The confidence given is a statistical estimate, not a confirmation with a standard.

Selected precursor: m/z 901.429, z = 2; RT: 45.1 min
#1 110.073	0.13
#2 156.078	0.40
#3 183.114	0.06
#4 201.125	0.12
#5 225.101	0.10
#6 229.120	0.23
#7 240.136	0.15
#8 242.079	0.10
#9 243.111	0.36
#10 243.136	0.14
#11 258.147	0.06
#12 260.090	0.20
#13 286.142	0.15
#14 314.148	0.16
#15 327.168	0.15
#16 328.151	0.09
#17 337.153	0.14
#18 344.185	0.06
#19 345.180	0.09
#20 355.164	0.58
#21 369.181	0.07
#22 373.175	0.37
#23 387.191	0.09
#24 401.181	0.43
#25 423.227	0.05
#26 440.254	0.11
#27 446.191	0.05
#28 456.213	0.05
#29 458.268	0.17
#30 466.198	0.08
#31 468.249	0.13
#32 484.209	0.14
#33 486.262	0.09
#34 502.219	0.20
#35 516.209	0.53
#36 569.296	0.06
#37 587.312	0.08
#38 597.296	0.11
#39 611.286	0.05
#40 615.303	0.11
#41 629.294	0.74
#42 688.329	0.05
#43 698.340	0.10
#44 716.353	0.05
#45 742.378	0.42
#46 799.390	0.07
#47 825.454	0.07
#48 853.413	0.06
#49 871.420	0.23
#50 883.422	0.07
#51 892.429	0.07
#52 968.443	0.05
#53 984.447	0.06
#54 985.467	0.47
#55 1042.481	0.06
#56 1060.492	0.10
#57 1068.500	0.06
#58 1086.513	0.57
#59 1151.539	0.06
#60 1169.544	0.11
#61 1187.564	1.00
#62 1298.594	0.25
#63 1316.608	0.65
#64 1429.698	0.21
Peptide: LDGSLETTNEILDSASH
Confidence: 99%
PTMs: none; Chemical formula: C74H120N20O32; Bond coverage: 15 of 16; Species: Homo sapiens; Order taken from the database: L1-D2
Peak labels:
immonium H: 110.07
y1: 156.08
a2: 201.13
y2-H2O: 225.10
b2: 229.12
int DGS-H2O: 242.08
y2: 243.11
int LE: 243.14
a3: 258.15
int DGS: 260.09
b3: 286.14
y3: 314.15
int LET: 344.19
a4: 345.18
b4-H2O: 355.16
b4: 373.18
int GSLE: 387.19
y4: 401.18
int ETTN: 446.19
a5: 458.27
b5-H2O: 468.25
b5: 486.26
y5: 516.21
a6: 587.31
b6-H2O: 597.30
y6-H2O: 611.29
b6: 615.30
y6: 629.29
b7-H2O: 698.34
b7: 716.35
y7: 742.38
b8-H2O: 799.39
y8-H2O: 853.41
y8: 871.42
precursor-H2O^2: 892.43
y9-NH3: 968.44
y9: 985.47
b10-H2O: 1042.48
b10: 1060.49
y10-H2O: 1068.50
y10: 1086.51
y11-H2O: 1169.54
y11: 1187.56
y12-H2O: 1298.59
y12: 1316.61
y13: 1429.70

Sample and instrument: The sample material stems from Homo sapiens. Fragmentation technique: HCD.